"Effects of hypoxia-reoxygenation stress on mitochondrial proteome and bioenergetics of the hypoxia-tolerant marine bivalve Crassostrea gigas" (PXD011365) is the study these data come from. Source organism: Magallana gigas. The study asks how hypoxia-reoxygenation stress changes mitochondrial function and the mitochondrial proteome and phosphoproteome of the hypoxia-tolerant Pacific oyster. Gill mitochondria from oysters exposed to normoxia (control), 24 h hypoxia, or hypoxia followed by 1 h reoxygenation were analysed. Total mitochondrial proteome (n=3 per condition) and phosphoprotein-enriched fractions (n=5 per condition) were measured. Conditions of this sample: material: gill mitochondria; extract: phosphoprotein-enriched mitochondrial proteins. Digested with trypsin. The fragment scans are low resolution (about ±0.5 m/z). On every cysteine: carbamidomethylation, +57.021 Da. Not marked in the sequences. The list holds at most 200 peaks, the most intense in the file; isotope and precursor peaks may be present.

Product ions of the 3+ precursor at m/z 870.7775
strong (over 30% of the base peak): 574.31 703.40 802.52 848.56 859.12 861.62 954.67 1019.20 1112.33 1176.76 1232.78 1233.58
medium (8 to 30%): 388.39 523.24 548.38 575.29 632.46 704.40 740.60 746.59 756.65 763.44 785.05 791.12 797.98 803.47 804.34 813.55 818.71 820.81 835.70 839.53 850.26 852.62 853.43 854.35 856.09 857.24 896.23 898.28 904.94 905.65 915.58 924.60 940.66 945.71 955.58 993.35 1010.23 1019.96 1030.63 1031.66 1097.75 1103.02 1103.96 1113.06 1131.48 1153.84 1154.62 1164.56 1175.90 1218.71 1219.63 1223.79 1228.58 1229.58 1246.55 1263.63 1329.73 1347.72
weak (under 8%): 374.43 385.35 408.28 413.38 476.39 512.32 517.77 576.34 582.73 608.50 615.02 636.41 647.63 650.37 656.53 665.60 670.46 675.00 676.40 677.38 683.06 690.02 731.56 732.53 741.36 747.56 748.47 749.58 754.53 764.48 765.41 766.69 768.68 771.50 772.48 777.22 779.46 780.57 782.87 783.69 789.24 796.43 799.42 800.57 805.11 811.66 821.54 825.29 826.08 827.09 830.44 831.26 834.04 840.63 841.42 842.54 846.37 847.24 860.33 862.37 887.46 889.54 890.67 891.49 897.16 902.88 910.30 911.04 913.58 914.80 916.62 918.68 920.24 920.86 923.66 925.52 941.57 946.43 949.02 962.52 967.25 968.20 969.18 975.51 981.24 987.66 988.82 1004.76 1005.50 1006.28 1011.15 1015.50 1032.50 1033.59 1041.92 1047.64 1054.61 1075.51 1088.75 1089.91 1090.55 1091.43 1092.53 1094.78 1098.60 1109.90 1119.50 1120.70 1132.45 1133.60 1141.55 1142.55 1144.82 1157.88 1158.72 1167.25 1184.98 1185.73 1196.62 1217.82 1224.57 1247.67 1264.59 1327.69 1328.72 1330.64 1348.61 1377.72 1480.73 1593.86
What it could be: {"LQVEHPVTEMVTDTDLVEWQIK": "99%"}
Monoisotopic mass: 2609.3047 Da
Mass error: +2.3 ppm
Backbone bonds with an ion: 10 of 21
Ions assigned: y(3) at 388.39, y(4) at 574.31, y(4) iso1 at 575.29, b(11)^2+ at 632.46, y(5) at 703.40, b(13)^2+ at 740.60, b(14)^2+ at 791.12, y(6) at 802.52, b(15)-H2O^2+ at 839.53, b(15)^2+ at 848.56, b(16)^2+ or y(15)^2+ at 904.94, y(7) at 915.58, y(7) iso1 at 916.62, b(17)^2+ at 954.67, b(18)-H2O^2+ at 1010.23, b(18)^2+ at 1019.20, y(8) at 1030.63, b(19)-H2O^2+ at 1103.02, b(19)^2+ at 1112.33, b(10) at 1164.56, b(21)-H2O^2+ at 1223.79, b(21)^2+ at 1232.78, b(11) at 1263.63, b(11) iso1 at 1264.59, y(11)-H2O at 1329.73, y(11) at 1347.72, y(11) iso1 at 1348.61